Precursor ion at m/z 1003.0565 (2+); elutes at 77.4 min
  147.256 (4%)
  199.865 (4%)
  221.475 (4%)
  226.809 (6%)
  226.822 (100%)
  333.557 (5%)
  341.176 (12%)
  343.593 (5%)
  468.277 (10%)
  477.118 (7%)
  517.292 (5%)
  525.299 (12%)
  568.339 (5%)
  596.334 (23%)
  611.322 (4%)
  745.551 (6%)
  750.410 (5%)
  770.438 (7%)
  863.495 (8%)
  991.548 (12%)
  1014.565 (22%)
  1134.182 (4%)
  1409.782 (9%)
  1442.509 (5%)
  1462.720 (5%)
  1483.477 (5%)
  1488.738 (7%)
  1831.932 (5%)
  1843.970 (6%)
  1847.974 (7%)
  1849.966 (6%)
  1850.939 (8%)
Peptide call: (+304.21)-YGAPGLQPFSMTK(+304.21) (very high, 99%)
PTMs: a TMTpro tag on the N-terminus and a TMTpro tag on K13
Chemical formula: C80[13C]14H147N17[15N]4O24S
Precursor error: -0.8 ppm
Intensity explained: 34%
Bonds covered: 7 of 12
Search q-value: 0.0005
Taxon: Bdellovibrio bacteriovorus
Observed mass: 2004.098 Da
Fragment assignments: b3+ at 596.334, y6+ at 1014.565, b2+ at 525.299, b7+ at 991.548, b1+ at 468.277, y10+ at 1409.782, b6+ at 863.495, y4+ at 770.438, a3+ at 568.339, b5+ at 750.410

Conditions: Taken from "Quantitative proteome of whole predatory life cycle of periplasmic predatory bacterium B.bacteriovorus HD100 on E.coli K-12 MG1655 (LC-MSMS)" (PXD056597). Origin (species): Bdellovibrio bacteriovorus HD100. Sample conditions: strain: HD100 and K-12 MG1655; material: cell pellet; genotype: wild type; medium: Ca/HEPES buffer. The protease used was trypsin. Run on Orbitrap Fusion Lumos.